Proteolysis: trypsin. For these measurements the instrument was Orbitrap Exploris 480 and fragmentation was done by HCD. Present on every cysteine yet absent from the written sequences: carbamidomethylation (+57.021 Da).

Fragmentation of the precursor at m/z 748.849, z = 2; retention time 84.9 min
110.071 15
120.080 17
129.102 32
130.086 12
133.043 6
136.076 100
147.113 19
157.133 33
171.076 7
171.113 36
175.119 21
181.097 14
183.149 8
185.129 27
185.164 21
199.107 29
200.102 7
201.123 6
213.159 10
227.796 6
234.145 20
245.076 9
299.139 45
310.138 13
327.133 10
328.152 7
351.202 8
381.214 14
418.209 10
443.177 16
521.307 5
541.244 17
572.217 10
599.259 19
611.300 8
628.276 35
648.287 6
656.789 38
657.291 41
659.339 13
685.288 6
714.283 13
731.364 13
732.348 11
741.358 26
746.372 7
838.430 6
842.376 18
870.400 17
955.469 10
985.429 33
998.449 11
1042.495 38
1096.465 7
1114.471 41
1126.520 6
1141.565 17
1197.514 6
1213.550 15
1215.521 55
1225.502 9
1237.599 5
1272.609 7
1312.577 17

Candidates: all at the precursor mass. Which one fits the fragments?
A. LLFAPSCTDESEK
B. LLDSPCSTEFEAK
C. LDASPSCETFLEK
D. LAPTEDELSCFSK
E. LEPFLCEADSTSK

Answer: D
Matched b and y ion counts: 1 for A, 1 for B, 1 for C, 13 for D and 2 for E.

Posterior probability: 99%
Fragment assignments: immonium F 120.080; y1-H2O 129.102; y1-NH3 130.086; immonium C(cam) 133.043; y1 147.113; a2 157.133; b2 185.129; y2 234.145; int PTE-H2O 310.138; int PTE 328.152; y3 381.214; int PTED 443.177; y4 541.244; int PTEDE 572.217; y10-H2O 2+ 599.259; y5 628.276; y11 2+ 656.789; y11 2+ isotope 657.291; y6 741.358; y7 870.400; y8 985.429; y9-H2O 1096.465; y9 1114.471; y10-H2O 1197.514; y10 1215.521; y11 1312.577
Another precursor seems to contribute: YYTSASGDEMVSLKDYCTR, 3+, precursor 749.33. Ions: y1 175.119; b2 327.133; y5 714.283; y6 842.376; y7 955.469; y8 1042.495; y9 1141.565; y10 1272.609